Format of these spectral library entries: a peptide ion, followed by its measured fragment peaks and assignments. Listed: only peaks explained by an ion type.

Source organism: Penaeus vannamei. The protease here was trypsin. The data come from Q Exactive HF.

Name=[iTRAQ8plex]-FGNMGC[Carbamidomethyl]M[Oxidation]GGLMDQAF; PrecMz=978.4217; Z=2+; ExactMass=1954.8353
(101.071,22) (immonium Q);
(104.053,27) (immonium M);
(166.086,36) (y1);
(315.129,27) (internal-DQA);
(375.130,25) (internal-MDQ);
(424.279,22) (a1);
(452.274,100) (b1);
(509.297,22) (b2);
(623.340,53) (b3);
(726.387,13) (a4);
(754.380,40) (b4);
(811.401,33) (b5);
(943.433,11) (a6);
(971.430,34) (b6);
(1118.462,11) (b7);
(1232.508,44) (b9);
(1281.593,12) (b10-64);
(1345.592,20) (b10)
END
How sure: 99%

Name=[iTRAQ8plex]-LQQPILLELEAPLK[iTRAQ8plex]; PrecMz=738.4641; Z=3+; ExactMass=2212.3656
(102.055,11) (immonium E);
(331.229,27) (y3^2+);
(356.216,13) (internal-LLE);
(418.293,27) (b1);
(451.315,79) (y1);
(546.357,19) (b2);
(564.399,19) (y2);
(661.452,100) (y3);
(674.412,66) (b3);
(732.491,26) (y4);
(861.532,12) (y5);
(884.551,44) (b5);
(997.634,52) (b6);
(1110.723,13) (b7);
(1239.758,23) (b8)
END
How sure: 99%

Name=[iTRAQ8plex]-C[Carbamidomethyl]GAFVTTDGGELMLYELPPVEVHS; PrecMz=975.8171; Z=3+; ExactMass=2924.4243
(102.056,6) (immonium E);
(104.053,6) (immonium M);
(110.072,11) (immonium H);
(136.076,18) (immonium Y);
(187.071,6) (internal-GE);
(217.137,6) (internal-LM-28);
(225.099,5) (y2-18);
(243.109,18) (y2);
(244.091,9) (internal-GGE);
(245.132,9) (internal-LM);
(249.159,8) (internal-LY-28);
(277.154,9) (internal-LY);
(293.113,14) (internal-YE);
(294.180,7) (internal-PPV);
(326.171,6) (internal-PVE);
(359.120,9) (internal-DGGE);
(406.197,9) (internal-LYE);
(423.224,33) (internal-PPVE);
(465.237,14) (b1);
(471.220,7) (y4);
(522.293,26) (internal-PPVEV);
(593.297,14) (b3);
(659.352,16) (internal-PPVEVH);
(667.341,9) (y6);
(740.365,21) (b4);
(746.383,8) (y7-18);
(764.394,100) (y7);
(839.433,47) (b5);
(877.482,8) (y8);
(922.470,5) (b6-18);
(940.482,17) (b6);
(1041.528,6) (b7);
(1156.553,11) (b8);
(1169.586,8) (y10);
(1399.639,19) (b11);
(1512.726,6) (b12)
END
How sure: 99%

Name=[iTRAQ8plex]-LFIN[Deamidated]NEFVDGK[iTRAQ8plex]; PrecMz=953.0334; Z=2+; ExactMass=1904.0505
(305.209,59) (cleaved tag);
(390.299,15) (a1);
(418.294,100) (b1);
(451.315,47) (y1);
(508.338,74) (y2);
(537.370,16) (a2);
(565.363,63) (b2);
(623.364,19) (y3);
(678.447,33) (b3);
(705.404,12) (y4-17);
(793.475,37) (b4);
(1112.588,20) (y7);
(1227.612,16) (y8)
END
How sure: 99%

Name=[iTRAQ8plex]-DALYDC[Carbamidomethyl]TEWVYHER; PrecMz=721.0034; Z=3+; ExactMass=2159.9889
(102.055,16) (immonium E);
(110.071,37) (immonium H);
(133.043,54) (immonium C(cam));
(136.076,100) (immonium Y);
(159.091,61) (immonium W);
(175.119,60) (y1);
(304.160,14) (y2);
(420.234,41) (b1);
(436.703,12) (y6-17^2+);
(441.216,19) (y3);
(491.270,57) (b2);
(604.352,66) (b3);
(703.352,45) (y5);
(767.422,18) (b4);
(872.408,18) (y6-17);
(882.441,32) (b5);
(889.432,56) (y6);
(1018.469,18) (y7);
(1119.521,17) (y8)
END
How sure: 99%